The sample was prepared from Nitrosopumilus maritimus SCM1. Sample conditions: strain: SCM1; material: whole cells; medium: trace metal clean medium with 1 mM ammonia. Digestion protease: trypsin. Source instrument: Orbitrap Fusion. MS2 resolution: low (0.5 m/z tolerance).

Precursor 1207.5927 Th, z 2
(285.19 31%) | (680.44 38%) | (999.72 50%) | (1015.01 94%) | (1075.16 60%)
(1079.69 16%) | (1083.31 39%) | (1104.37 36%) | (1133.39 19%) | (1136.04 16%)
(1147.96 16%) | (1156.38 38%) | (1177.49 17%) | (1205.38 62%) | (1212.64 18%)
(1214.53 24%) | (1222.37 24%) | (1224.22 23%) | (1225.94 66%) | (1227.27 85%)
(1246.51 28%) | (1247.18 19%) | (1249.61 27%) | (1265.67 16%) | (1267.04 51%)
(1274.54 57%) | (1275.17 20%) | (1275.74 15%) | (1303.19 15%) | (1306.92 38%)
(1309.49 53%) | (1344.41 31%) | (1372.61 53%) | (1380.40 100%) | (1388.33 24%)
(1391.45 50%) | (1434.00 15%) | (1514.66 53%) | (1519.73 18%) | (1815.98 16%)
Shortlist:
- NAVISDPDGYLISLFEPSFSDK (about even)
Precursor neutral mass: 2413.171 Da
Identified fragments: 285.19 (b(3)); 680.44 (y(6)); 1156.38 (y(10))